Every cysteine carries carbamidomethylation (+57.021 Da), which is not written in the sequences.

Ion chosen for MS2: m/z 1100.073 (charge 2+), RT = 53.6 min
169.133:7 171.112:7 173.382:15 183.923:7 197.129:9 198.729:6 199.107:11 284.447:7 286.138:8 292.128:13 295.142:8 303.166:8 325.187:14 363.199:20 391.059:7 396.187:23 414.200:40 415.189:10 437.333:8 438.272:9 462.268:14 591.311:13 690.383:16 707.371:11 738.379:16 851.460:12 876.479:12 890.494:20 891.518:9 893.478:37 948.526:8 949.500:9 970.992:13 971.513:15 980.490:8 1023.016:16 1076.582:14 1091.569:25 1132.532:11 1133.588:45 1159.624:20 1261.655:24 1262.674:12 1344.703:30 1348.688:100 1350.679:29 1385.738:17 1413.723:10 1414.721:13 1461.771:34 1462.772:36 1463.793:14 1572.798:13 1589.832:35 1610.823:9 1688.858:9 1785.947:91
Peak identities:
y3 +TSR: 363.199
y4 +V: 462.268
y5 +E: 591.311
y6 +V: 690.383
y8 +SI: 890.494
y9 +W: 1076.582
y10 +G: 1133.588
y11 +Q: 1261.655
y12 +S: 1348.688
y13 +I: 1461.771
y14 +Q: 1589.832
y16 +PV: 1785.947
y16^2: 893.478
b2 +TP: 199.107
b3 +S: 286.138
b4 +Q: 414.200
b7 +PVQ: 738.379
b8 +I: 851.460
y14-NH3: 1572.798
b4-H2O: 396.187
a2: 171.112
precursor-NH3^2: 1091.569
PV-CO internal: 169.133
PV internal: 197.129
QPV internal: 325.187
PVQI internal: 438.272
y13 isotope: 1462.772
Best candidate: TPSQPVQISQGWSIVEVTSR - almost certain, 99%
Chemical formula: C96H155N27O32; Calculated mass: 2198.1331 Da; Bonds covered: 14 of 19; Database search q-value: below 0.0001; Source protein: Foldase protein PrsA (prsA, A0A0D8FUV8); Taxon: Ferrimicrobium acidiphilum; Neutral mass: 2198.131 Da

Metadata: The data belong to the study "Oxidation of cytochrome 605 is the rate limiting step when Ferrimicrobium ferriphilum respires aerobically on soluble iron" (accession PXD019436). Material from Ferrimicrobium acidiphilum DSM 19497 was analysed. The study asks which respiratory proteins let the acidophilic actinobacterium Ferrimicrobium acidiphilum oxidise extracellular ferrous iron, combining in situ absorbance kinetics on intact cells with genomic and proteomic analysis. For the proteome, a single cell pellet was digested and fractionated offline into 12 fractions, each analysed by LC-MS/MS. Experimental condition: strain: DSM 19497; material: cells. Proteins were proteolysed with trypsin. Recorded with HCD fragmentation (instrument: Orbitrap Fusion).